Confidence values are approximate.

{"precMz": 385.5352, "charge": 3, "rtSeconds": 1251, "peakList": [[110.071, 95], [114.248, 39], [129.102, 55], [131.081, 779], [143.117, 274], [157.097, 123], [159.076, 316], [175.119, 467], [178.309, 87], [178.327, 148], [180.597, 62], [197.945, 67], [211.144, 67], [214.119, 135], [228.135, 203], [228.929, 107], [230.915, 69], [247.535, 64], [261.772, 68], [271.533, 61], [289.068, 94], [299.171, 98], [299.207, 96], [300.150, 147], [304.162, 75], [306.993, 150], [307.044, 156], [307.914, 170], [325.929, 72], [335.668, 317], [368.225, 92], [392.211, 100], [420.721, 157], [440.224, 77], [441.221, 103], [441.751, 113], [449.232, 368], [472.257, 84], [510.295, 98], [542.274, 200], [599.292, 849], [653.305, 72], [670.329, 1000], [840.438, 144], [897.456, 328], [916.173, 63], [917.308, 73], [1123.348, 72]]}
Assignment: SAVGGLAGTHER (confidence 99%)
Chemical formula: C47H79N17O17; Monoisotopic mass: 1153.5840 Da; Precursor error: -0.2 ppm; Explained intensity: 72%; Cleavages seen: 10 of 11; Precursor neutral mass: 1153.584 Da; Order taken from the database: S1-A2
Annotation:
mz,ion
110.071,imm(H)
129.102,VG-CO internal
131.081,a2
157.097,VG internal
159.076,b2
175.119,y1
214.119,VGG internal
228.135,AVG internal
299.171,GGLA internal
300.150,y5++
304.162,y2
335.668,y6++
392.211,y7++
420.721,y8++
440.224,y9-H2O++
441.221,y3
449.232,y9++
542.274,y4
599.292,y5
653.305,y6-NH3
670.329,y6
840.438,y8
897.456,y9

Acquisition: Organisms in this study: Yarrowia lipolytica and Rhodotorula toruloides. Sample conditions: strain: IFO0880; material: cells; method: label-free data-dependent acquisition, Orbitrap Fusion Lumos. Digestion was done with trypsin. Fragmentation method: HCD.